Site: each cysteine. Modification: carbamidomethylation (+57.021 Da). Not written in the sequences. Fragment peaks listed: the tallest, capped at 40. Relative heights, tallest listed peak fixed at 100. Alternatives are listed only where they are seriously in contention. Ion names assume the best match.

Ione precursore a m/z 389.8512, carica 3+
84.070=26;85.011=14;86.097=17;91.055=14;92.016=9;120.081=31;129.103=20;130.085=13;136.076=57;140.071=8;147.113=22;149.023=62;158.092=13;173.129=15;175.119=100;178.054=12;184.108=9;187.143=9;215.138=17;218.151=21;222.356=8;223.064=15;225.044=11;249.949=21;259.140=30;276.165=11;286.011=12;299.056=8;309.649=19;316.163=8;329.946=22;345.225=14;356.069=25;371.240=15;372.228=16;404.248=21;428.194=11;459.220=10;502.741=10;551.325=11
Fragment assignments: 175.119 = y1; 309.649 = y5(2+); 459.220 = y8(2+); 502.741 = y9(2+); 158.092 = y1-17; 86.097 = imm(L/I); 136.076 = imm(Y)
First choice: YSLADGDRDR 90%
PTMs: none
Elemental formula: C47H74N16O19
Precursor error: +0.1 ppm
Explained intensity: 29%
Bond coverage: 4 of 9
Observed mass: 1166.532 Da

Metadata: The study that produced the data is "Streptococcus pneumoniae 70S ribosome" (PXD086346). Taxonomy: Streptococcus pneumoniae TIGR4. The protein sample was treated with trypsin for digestion. Measurements were performed with Q Exactive HF as the instrument.